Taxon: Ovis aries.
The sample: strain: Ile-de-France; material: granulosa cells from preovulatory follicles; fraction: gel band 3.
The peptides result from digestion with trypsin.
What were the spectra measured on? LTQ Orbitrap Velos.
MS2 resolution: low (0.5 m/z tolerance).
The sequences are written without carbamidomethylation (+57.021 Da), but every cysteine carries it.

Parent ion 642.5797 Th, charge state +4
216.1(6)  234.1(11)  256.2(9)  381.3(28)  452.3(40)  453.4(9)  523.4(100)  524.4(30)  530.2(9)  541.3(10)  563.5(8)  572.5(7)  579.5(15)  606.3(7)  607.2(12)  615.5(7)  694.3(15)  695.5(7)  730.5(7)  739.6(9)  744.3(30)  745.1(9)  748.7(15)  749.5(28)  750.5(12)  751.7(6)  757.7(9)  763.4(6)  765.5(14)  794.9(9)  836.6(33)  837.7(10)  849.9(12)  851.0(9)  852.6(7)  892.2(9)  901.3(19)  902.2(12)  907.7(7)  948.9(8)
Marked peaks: 234.1 = y2, 381.3 = y3, 452.3 = y4, 523.4 = y5, 749.5 = y7, 836.6 = y8, 907.7 = y9, 744.3 = y14^2+, 794.9 = y15^2+, 579.5 = b6, 694.3 = b7, 765.5 = b8, 852.6 = b9, 541.3 = b11^2+, 757.7 = b15^2+, 216.1 = y2-H2O, 453.4 = y4 isotope, 524.4 = y5 isotope, 750.5 = y7 isotope, 837.7 = y8 isotope
Interpretation: GIHSAIDASQTPDVVFASILAAFSK with a sodium ion in place of a proton (+21.982 Da); the site is not settled (good, 90%)
Source protein: Adenylate kinase 2 (AK2, A0AC11C3V2)
Measured neutral mass: 2566.290 Da